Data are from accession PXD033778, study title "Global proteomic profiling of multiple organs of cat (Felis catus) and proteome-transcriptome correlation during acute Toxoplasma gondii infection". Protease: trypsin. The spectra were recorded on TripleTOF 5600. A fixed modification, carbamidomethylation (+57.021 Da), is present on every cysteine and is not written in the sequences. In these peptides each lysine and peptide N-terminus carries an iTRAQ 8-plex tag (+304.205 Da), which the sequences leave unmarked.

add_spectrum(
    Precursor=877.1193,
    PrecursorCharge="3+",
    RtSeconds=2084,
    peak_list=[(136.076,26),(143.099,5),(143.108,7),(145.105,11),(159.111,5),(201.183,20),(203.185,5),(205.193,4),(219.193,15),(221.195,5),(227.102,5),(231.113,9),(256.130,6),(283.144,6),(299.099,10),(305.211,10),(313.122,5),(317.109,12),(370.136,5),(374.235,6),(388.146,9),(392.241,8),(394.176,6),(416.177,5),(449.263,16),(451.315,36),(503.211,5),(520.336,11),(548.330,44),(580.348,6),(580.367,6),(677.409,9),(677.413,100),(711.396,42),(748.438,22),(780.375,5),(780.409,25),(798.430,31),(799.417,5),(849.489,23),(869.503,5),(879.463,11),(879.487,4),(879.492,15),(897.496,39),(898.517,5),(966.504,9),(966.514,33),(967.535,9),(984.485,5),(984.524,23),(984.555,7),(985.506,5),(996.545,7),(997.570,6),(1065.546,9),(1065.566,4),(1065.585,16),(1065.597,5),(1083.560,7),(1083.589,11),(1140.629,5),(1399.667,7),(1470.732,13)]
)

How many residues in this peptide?
A total of 20 residues.

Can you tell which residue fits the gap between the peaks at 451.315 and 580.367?
Gap 129.052: glutamate (E), residue mass 129.043.

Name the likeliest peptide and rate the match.
SGVYSVSVGGSDAYFTAPEK (99%)

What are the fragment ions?
136.076	Imm-Y
227.102	PE internal
305.211	cleaved tag
317.109	GGSD internal
392.241	b1+
449.263	b2+
451.315	y1+
520.336	a3+
548.330	b3+
580.367	y2+
677.413	y3+
711.396	b4+
748.438	y4+
780.409	b5-H2O+
798.430	b5+
849.489	y5+
869.503	a6+
879.487	b6-H2O+
897.496	b6+
966.514	b7-H2O+
984.524	b7+
996.545	y6+
1065.585	b8-H2O+
1083.589	b8+
1140.629	b9+
1399.667	b12+
1470.732	b13+